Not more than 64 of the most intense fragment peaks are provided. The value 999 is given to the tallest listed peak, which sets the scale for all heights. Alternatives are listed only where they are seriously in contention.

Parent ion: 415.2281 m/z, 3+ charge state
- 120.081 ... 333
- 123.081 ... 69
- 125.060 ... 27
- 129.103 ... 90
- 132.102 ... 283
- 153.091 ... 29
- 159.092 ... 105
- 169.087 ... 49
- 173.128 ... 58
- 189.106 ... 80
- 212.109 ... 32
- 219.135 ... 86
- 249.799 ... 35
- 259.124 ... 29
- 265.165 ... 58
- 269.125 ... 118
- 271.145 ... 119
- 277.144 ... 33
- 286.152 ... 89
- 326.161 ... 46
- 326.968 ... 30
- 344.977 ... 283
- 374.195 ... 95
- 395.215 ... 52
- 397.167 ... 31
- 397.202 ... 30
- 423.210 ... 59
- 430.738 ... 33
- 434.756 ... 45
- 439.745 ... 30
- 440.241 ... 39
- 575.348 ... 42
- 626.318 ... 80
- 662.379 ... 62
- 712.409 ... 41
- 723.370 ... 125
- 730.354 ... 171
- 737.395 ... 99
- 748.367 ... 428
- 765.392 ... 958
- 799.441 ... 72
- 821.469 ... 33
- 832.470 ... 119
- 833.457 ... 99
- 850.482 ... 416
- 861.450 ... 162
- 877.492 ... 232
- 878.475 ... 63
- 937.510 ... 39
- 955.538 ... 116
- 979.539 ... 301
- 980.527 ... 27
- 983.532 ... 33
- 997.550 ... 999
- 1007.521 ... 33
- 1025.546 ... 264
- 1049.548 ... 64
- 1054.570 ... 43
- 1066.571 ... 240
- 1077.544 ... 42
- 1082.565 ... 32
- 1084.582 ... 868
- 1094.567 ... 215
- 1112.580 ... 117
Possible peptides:
  ERHWRIFSL [confident, 99%]
Mods: none; Chemical formula: C58H86N18O13; Monoisotopic mass: 1242.6622 Da; Mass error: +0.2 ppm; Bonds covered: 6 of 8; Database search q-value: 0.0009; Residues the ladder does not order: E1-R2, W4-R5
Peak identities: 132.102 y1, 219.135 y2, 821.469 y6, 286.152 b2, 423.210 b3, 212.109 b3^2, 765.392 b5, 878.475 b6, 439.745 b6^2, 1025.546 b7, 1112.580 b8, 269.125 b2-NH3, 748.367 b5-NH3, 374.195 b5-H2O^2, 861.450 b6-NH3, 430.738 b6-H2O^2, 1094.567 b8-H2O, 395.215 a3, 737.395 a5, 850.482 a6, 997.550 a7, 1084.582 a8, 120.081 immonium F, 159.092 immonium W

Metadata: Species: Homo sapiens. The sample: material: lung tumor tissue; clinical group: non-small cell lung carcinoma; extract: MHC class I immunoprecipitation (W6/32), eluted peptides. Sample preparation did not include digestion with a protease. The instrument used was orbitrap.